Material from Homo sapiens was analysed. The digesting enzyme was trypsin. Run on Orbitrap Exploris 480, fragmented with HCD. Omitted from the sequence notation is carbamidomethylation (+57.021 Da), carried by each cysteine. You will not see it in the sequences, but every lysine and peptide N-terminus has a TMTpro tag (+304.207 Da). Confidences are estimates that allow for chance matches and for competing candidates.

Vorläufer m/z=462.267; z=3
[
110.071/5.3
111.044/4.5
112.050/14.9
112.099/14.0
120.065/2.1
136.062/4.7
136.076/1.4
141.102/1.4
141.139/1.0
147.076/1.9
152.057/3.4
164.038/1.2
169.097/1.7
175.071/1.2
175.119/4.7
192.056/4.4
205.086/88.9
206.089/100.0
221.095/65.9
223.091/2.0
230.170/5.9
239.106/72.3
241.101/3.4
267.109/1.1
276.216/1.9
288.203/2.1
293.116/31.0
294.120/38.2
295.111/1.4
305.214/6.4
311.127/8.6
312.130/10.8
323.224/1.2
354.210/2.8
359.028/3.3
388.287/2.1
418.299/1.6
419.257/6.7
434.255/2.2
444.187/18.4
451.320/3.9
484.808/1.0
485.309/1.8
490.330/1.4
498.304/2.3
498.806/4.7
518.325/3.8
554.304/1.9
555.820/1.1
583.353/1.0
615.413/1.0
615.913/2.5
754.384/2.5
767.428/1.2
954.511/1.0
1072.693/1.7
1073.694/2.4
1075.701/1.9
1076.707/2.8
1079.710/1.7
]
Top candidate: NVIAEHEIR
ID confidence: 90%
Competing matches: none
PTMs: only the fixed ones | Formula: C54[13C]7H102N16[15N]2O18 | Calculated monoisotopic mass: 1383.7795 Da | Bond coverage: 6 of 8 | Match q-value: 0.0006
Annotation:
y1 175.119
y2 288.203
y4 554.304
y6 754.384
b1 419.257
b2 518.325
a2 490.330
immonium H 110.071
whole tag 305.214